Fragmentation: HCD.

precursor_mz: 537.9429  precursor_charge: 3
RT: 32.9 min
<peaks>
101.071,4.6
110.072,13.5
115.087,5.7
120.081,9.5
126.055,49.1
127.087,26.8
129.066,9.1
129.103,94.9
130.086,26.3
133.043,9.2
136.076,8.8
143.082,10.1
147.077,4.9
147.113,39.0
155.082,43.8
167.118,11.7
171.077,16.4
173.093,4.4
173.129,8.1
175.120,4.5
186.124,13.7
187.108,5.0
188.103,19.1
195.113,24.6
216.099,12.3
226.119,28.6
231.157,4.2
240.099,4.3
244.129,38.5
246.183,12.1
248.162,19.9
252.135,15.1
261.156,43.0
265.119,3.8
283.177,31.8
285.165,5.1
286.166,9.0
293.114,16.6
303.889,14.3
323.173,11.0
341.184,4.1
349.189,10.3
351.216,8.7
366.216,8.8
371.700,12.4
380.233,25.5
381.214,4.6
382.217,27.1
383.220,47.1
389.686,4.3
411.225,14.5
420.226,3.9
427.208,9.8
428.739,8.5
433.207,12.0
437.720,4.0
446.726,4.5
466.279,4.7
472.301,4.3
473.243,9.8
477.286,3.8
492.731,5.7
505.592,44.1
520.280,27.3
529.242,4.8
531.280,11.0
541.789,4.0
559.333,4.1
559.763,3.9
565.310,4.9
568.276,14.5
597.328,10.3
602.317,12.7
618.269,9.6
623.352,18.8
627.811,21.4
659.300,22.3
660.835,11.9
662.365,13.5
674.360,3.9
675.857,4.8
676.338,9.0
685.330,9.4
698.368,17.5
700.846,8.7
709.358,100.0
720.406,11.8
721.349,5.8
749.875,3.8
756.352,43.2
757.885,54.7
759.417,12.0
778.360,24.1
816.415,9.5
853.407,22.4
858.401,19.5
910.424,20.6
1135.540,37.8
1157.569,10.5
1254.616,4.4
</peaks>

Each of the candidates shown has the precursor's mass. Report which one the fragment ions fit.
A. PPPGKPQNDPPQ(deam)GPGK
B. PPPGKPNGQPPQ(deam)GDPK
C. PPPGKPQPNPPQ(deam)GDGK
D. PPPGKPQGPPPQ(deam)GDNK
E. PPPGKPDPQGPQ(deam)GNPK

Answer: D

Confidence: 99%
Assignments: Q immonium = 101.071, y1-H2O = 129.103, y1-NH3 = 130.086, y1 = 147.113, a2 = 167.118, b2 = 195.113, y2-NH3 = 244.129, int PPG = 252.135, y2 = 261.156, int PGK = 283.177, b4 = 349.189, b8-NH3^2 = 371.700, int PPGK = 380.233, b9-NH3^2 = 420.226, y8^2 = 427.208, b9^2 = 428.739, y4 = 433.207, y14^3 = 473.243, b5 = 477.286, y15^3 = 505.592, y11-NH3^2 = 559.763, int PGKPQG = 565.310, y11^2 = 568.276, y6 = 659.300, y13^2 = 660.835, b14^2 = 676.338, y14-NH3^2 = 700.846, y14^2 = 709.358, y7 = 756.352, y15^2 = 757.885, b8 = 759.417, y8 = 853.407, y9 = 910.424, y11 = 1135.540